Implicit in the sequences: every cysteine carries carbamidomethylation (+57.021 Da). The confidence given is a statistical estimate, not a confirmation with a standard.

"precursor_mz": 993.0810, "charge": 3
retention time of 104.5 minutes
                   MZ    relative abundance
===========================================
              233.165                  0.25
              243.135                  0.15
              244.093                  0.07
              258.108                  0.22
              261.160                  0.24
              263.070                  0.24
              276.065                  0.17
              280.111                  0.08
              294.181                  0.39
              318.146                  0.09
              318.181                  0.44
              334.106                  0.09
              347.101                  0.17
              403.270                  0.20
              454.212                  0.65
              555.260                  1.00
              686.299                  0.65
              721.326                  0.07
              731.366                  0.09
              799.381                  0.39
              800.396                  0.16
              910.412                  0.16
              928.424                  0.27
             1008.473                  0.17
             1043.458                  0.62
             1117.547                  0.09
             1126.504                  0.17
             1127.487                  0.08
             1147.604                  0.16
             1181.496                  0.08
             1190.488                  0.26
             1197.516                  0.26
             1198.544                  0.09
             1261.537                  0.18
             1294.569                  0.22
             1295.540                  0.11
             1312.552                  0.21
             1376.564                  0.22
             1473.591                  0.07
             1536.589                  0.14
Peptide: IFGLGDQGGYGDNFCDAM[Oxidation]DELMTCFK
How sure: 0.99
PTMs: oxidation on M18; Molecular formula: C127H185N31O44S4; Precursor mass error: +4.6 ppm; Explained intensity: 79%; Backbone bonds with an ion: 16 of 25; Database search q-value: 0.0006; Protein: Flavodoxin-like domain-containing protein (PANT1444_LOCUS19329, A0A6T7TZC0); Species: Phaeocystis antarctica; Precursor neutral mass: 2976.221 Da; Peptide ends: one end was not made by the enzyme
Fragment annotation:
  233.165 a2
  243.135 int(EL)
  244.093 int(DQ)
  261.160 b2
  263.070 int(M[Oxidation]D)
  276.065 int(CD)
  294.181 y2
  318.181 b3
  334.106 int(DAM[Oxidation])
  347.101 int(CDA)
  454.212 y3
  555.260 y4
  686.299 y5
  731.366 b7
  799.381 y6
  910.412 y7-H2O
  928.424 y7
  1008.473 b10
  1043.458 y8
  1190.488 y9
  1261.537 y10
  1294.569 b13
  1312.552 y11-CH4SO
  1376.564 y11
  1536.589 y12

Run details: The biological material was derived from Phaeocystis antarctica. Tryptic digests of culture proteins; trap and C18 reverse-phase nano-LC (140 min gradient) on a Q Exactive Orbitrap, data-dependent top-10 MS2, label-free. Enzyme: trypsin. Instrument of acquisition: Q Exactive.